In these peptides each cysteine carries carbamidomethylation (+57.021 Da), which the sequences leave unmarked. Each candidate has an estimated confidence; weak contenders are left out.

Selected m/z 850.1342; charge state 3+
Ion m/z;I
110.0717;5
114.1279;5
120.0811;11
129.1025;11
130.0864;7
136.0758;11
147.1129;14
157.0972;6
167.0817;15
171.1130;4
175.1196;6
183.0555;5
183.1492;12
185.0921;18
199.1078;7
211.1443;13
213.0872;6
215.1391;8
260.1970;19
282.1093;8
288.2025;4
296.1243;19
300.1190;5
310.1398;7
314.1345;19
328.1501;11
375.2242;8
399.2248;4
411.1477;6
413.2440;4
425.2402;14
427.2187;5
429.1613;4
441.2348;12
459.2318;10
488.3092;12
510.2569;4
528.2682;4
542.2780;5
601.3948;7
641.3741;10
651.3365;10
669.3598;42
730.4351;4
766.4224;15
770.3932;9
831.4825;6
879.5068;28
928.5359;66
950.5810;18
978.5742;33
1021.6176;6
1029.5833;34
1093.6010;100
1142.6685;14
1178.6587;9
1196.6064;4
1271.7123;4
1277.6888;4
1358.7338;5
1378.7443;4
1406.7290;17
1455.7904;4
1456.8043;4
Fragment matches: 147.1129 [y(1) +K] | 260.1970 [y(2) +L] | 375.2242 [y(3) +D] | 488.3092 [y(4) +L] | 601.3948 [y(5) +I] | 730.4351 [y(6) +E] | 831.4825 [y(7) +T] | 928.5359 [y(8) +P] | 1029.5833 [y(9) +T] | 1142.6685 [y(10) +I] | 1271.7123 [y(11) +E] | 1358.7338 [y(12) +S] | 1455.7904 [y(13) +P] | 459.2318 [b(4)] | 766.4224 [b(7) +PLP] | 879.5068 [b(8) +L] | 978.5742 [b(9) +V] | 1093.6010 [b(10) +D] | 1277.6888 [b(12) +PS] | 1406.7290 [b(13) +E] | 129.1025 [y(1)-H2O] | 130.0864 [y(1)-NH3] | 950.5810 [a(9)] | 157.0972 [internal-PS-CO] | 167.0817 [internal-PS-H2O] | 171.1130 [internal-TP-CO] | 183.1492 [internal-PL-CO] | 185.0921 [internal-PS] | 199.1078 [internal-TP] | 211.1443 [internal-PL] | 213.0872 [internal-DP] | 215.1391 [internal-IT] | 282.1093 [internal-DPS-H2O] | 296.1243 [internal-PSE-H2O] | 300.1190 [internal-DPS] | 310.1398 [internal-PTE-H2O] | 314.1345 [internal-PSE] | 328.1501 [internal-PTE] | 425.2402 [internal-PLVD] | 427.2187 [internal-PSEI] | 429.1613 [internal-DPSE] | 441.2348 [internal-EITP] | 528.2682 [internal-PSEIT] | 1456.8043 [y(13) iso1]
Top hit: STNRPLPLVDPSEITPTEILDLK (confident)
PTMs: none
Formula: C113H190N28O38
Mass error: +0.5 ppm
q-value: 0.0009
Observed mass: 2547.381 Da
Residues whose order the peaks leave open: S1-R4, P5-P7

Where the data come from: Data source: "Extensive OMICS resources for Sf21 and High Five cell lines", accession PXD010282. The study covers Spodoptera frugiperda and Trichoplusia ni. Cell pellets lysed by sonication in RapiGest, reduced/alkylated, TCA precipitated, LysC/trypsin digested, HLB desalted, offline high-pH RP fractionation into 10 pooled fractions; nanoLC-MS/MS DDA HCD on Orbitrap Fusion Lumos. Experimental condition: strain: Sf21; material: cells; extract: tryptic peptides, high pH reversed-phase prefractionated; method: MaxQuant Andromeda peak list, HCD FTMS. Digested with trypsin. The software merged each recognised isotope cluster into one peak at charge 1.